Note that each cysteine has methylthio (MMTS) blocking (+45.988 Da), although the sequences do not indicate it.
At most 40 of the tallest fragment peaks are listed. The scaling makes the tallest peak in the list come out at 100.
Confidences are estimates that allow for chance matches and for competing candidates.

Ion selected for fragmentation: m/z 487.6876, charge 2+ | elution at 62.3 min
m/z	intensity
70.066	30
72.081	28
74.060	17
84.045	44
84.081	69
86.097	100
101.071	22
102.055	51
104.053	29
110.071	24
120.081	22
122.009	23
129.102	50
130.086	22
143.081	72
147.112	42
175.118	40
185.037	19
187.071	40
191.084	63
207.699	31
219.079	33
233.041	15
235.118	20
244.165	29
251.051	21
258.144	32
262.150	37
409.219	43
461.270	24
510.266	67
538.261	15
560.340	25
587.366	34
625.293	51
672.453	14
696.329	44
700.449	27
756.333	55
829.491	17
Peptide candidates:
* ECGETFSR, probability 0.99
Elemental formula: C38H59N11O15S2
Intensity explained: 27%
Backbone bonds with an ion: 5 of 7
From protein: Paternally-expressed gene 3 protein (Peg3, Q3URU2)
Protein positions: 382-389
Taxon: Mus musculus
Order not fixed by the main ion series: E1-C2, G3-E4
Assigned peaks: y4 (510.266), a1 (102.055), imm. E-H2O (84.045), y6 (696.329), y3 (409.219), y1 (175.118), y2 (262.150), imm. F (120.081), a2 (251.051), imm. T (74.060)

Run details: Sample species: Mus musculus. Anti-FLAG M2 co-immunoprecipitation from nuclear extracts of Tbl1x-3xFlag trophoblast stem cells; on-bead trypsin/LysC digestion; nano RSLC coupled to Orbitrap Fusion Lumos or Q Exactive HF. The protease here was trypsin. The method of fragmentation was HCD.